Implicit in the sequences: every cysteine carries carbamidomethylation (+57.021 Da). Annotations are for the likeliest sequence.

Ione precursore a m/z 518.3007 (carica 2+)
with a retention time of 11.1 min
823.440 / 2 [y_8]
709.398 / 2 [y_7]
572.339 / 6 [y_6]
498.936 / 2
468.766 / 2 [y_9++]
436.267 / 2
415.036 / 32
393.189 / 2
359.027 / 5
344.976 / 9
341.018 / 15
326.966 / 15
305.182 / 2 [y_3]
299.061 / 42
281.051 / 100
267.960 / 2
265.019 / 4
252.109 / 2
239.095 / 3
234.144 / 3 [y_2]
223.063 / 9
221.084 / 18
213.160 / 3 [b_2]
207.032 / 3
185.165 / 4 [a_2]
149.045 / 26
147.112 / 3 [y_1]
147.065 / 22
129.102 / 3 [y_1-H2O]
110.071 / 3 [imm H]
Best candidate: VLNHPAVASK, probability 90%
Elemental formula: C46H78N14O13
Monoisotopic mass: 1034.5873 Da
Precursor error: -0.4 ppm
Cleavages seen: 7 of 9
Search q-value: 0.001
Precursor neutral mass: 1034.587 Da

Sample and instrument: Conditions of this sample: material: biological traces on historical clothing; extract: SDS-PAGE single band, trypsin digest. The enzyme used for digestion was trypsin. The experiment used Orbitrap Astral as its mass spectrometer.